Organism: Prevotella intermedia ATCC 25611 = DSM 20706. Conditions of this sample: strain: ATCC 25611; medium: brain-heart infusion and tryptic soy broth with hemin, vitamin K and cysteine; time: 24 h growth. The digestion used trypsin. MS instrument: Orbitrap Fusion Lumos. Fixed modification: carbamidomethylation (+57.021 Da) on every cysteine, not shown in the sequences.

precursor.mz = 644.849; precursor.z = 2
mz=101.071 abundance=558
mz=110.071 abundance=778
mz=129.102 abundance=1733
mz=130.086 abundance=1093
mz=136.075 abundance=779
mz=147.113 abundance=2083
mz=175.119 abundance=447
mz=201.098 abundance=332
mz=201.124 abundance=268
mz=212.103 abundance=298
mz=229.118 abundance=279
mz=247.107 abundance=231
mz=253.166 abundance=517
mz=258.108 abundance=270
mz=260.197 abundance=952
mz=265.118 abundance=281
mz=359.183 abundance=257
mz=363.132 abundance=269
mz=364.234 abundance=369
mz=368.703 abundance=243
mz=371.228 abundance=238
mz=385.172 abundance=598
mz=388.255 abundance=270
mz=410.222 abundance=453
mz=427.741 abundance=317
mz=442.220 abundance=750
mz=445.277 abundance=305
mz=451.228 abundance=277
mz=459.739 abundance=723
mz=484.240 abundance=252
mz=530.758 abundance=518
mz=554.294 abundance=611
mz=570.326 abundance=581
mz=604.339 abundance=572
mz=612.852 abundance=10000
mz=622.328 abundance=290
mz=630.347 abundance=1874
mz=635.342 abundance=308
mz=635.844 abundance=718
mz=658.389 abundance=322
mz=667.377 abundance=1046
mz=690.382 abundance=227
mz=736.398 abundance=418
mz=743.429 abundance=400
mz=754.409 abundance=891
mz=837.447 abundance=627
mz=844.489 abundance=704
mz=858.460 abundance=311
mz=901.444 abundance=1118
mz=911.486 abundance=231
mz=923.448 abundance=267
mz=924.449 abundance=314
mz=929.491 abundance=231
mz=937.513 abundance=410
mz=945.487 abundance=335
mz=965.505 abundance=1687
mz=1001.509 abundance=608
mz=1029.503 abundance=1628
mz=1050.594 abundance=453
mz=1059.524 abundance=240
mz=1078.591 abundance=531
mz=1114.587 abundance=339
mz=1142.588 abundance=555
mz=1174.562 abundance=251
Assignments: none made
Matches: no confident match